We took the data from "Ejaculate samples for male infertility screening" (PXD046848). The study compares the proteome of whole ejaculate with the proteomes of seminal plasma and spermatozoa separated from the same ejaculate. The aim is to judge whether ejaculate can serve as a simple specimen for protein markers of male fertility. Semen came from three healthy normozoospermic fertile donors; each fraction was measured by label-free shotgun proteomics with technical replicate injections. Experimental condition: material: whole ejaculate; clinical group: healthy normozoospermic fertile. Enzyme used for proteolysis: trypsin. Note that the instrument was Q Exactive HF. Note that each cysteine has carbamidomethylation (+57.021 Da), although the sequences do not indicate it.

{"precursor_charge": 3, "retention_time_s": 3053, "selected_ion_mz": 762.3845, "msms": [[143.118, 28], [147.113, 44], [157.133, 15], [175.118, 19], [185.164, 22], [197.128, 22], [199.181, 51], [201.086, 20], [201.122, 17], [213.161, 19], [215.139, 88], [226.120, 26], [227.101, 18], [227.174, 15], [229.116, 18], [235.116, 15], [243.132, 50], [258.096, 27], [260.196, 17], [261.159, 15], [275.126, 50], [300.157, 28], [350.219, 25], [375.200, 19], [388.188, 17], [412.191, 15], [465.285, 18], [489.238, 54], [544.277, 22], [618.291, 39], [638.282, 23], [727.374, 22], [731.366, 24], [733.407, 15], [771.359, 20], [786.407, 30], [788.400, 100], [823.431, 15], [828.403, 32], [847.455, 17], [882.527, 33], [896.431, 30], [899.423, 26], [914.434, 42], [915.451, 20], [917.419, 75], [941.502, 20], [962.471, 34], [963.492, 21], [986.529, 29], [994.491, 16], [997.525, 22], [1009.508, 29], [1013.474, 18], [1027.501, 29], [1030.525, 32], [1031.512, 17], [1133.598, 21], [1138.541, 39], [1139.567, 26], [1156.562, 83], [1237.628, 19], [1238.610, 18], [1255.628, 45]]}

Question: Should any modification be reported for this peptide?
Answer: No, none to report.

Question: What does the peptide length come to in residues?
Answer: A total of 20 residues.

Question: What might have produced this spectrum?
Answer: ELYLSHNGIEVIEGLENNNK (very strong)

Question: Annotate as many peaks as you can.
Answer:
* 788.400 = y7
* 215.139 = a2
* 1156.562 = b10
* 917.419 = y8
* 489.238 = y4
* 243.132 = b2
* 1255.628 = b11
* 147.113 = y1
* 914.434 = b8
* 618.291 = y5
* 1138.541 = b10-18
* 1030.525 = y9
* 896.431 = b8-18
* 1009.508 = b9-18
* 1027.501 = b9
* 300.157 = internal-GIE
* 899.423 = y8-18
* 731.366 = y6
* 185.164 = internal-VI-28
* 771.359 = y7-17
* 1237.628 = b11-18
* 375.200 = y3
* 213.161 = internal-VI
* 1238.610 = b11-17
* 229.116 = internal-EV
* 1013.474 = y9-17
* 388.188 = b3-18
* 201.122 = internal-LS
* 261.159 = y2

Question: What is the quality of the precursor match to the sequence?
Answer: With a calculated m/z of 762.3851, the error comes to -0.8 ppm.